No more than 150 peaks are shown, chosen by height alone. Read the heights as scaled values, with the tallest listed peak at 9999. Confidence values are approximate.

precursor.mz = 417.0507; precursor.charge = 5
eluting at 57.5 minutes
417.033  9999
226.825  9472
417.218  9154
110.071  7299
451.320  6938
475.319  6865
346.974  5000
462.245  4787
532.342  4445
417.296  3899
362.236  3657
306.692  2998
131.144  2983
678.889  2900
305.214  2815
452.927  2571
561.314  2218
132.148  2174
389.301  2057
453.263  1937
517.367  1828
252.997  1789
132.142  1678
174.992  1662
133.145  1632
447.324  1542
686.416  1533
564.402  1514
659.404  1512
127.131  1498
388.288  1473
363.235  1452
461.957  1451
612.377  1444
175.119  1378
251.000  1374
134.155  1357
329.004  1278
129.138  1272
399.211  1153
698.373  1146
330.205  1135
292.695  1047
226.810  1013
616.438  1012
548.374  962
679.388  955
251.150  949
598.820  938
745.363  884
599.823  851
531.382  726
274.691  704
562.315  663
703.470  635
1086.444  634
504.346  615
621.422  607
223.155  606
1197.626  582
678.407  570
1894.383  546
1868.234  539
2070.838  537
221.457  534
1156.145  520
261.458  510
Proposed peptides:
1. (+304.21)-GLHLPEK(+304.21)HVTWR, probability 0.99
Modifications: a TMTpro tag on the N-terminus and a TMTpro tag on K7; Monoisotopic mass: 2080.2191 Da; Error: -1.0 ppm; Matched intensity: 42%; Backbone bonds with an ion: 8 of 11
Explained peaks: 110.07 imm. H, 127.13 reporter, 129.14 reporter, 131.14 reporter, 132.14 reporter, 132.15 reporter, 133.15 reporter, 134.16 reporter, 175.12 y1, 305.21 intact tag, 306.69 b3²⁺, 362.24 b1, 447.32 a2, 452.93 y8³⁺, 453.26 y8³⁺ isotope, 461.96 b7³⁺, 462.25 y3, 475.32 b2, 561.31 y4, 562.32 y4 isotope, 612.38 b3, 659.40 internal PEK(+304.21), 678.89 y8²⁺, 679.39 y8²⁺ isotope, 698.37 y5

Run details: Digestion enzyme: trypsin. Instrument | Orbitrap Fusion Lumos.